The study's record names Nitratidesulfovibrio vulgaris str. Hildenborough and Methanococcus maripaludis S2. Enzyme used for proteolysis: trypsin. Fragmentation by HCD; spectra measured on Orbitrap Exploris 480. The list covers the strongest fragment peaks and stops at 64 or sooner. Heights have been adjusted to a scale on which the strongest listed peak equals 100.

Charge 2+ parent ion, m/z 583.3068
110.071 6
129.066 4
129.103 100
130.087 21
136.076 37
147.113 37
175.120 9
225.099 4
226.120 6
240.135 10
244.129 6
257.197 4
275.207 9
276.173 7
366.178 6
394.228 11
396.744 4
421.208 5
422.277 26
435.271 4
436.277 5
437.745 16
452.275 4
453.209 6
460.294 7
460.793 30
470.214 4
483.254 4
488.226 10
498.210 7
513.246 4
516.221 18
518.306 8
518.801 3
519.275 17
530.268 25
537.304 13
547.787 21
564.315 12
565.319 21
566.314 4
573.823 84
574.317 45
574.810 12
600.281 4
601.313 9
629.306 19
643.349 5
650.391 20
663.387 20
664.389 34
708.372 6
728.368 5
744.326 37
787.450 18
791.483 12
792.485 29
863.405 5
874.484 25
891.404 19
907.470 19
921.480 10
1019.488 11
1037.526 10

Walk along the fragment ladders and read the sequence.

The precursor m/z of 583.3068 at charge 2+ translates to a neutral mass of 1164.599 Da.

The y ladder begins at 19.018 (water plus a proton) and is read from the C-terminus:
y1 147.113: +128.095 = K
y2 275.207: +128.094 = K
y3 422.277: +147.070 = F
y4 537.304: +115.027 = D
y5 650.391: +113.087 = L/I
y6 787.450: +137.059 = H
y7 874.484: +87.034 = S
MH+ minus the last y ion: 291.12 = maybe Q + Y; order not shown

Start at 1.007 (a proton) and follow the b series from the N-terminus:
b? 129.066: +128.059 = maybe Q, or A + G; order not shown
b? 516.221: +387.155 = a gap, left open
b? 629.306: +113.085 = L/I
b? 744.326: +115.020 = D
b? 891.404: +147.078 = F
b? 1019.488: +128.084 = K
Mass difference, last b ion to MH+ minus H2O: 128.11 = K

From b 129.066, y 874.484 and the neutral mass: 163.06 = Y

Result: <128.059>YSHLDFKK, incomplete where a mass is shown. Leu and Ile weigh the same, so both are written L.

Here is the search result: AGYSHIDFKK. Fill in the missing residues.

The gap of 128.059 is AG, calculated 128.059.
The whole peptide comes to 1164.593 Da, against 1164.599 measured.

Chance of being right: 99%
Ions assigned:
147.113: y1
275.207: y2
422.277: y3
537.304: y4
650.391: y5
787.450: y6
394.228: y6^2
874.484: y7
437.745: y7^2
519.275: y8^2
547.787: y9^2
129.066: b2
516.221: b5
629.306: b6
744.326: b7
891.404: b8
1019.488: b9
129.103: y1-H2O
130.087: y1-NH3
257.197: y2-H2O
498.210: b5-H2O
488.226: a5
601.313: a6
863.405: a8
366.178: int HID
453.209: int SHID
513.246: int HIDF
110.071: imm H
136.076: imm Y
Probably co-isolated: EDKKVEFIR (2+, m/z 582.33): y1 175.120, y3 435.271, y4 564.315, y5 663.387, y6 791.483